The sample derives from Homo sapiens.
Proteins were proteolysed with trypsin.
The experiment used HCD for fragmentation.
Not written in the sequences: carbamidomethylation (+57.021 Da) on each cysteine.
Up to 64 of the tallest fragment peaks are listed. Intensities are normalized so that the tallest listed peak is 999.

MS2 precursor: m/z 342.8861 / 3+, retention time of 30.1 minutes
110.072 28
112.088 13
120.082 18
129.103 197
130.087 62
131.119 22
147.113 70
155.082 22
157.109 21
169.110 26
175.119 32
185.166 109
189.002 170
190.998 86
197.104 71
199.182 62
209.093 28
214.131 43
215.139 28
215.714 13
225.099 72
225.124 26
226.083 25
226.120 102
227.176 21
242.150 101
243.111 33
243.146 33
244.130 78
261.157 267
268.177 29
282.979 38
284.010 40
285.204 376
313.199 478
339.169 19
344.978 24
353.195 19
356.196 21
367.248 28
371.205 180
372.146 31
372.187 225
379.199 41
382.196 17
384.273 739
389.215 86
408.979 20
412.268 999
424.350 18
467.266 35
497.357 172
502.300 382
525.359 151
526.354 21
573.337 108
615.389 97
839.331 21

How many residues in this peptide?
9 residues in total.

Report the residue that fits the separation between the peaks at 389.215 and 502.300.
The spacing comes out at 113.085. That corresponds to leucine or isoleucine (L/I), residue mass 113.084.

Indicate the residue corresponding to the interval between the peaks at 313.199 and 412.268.
Between the peaks lies a gap of 99.069, matching valine (V), for which the residue mass is 99.068.

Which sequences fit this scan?
#1 RGVVILQNK (0.99)

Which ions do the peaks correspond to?
y1 (147.11), y2 (261.16), y3 (389.22), y4 (502.30), y5 (615.39), b2 (214.13), b3 (313.20), b4 (412.27), b5 (525.36), y1-H2O (129.10), y1-NH3 (130.09), y2-H2O (243.15), y2-NH3 (244.13), y3-H2O (371.21), y3-NH3 (372.19), b2-NH3 (197.10), a3 (285.20), a4 (384.27), a5 (497.36), int(IL-CO) (199.18), int(IL) (227.18), int(LQ) (242.15), int(QN) (243.11), int(LQN) (356.20), R-NH3 immonium (112.09)

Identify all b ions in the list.
b2, b3, b4 and b5.

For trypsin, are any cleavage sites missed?
1, C-terminal to R1.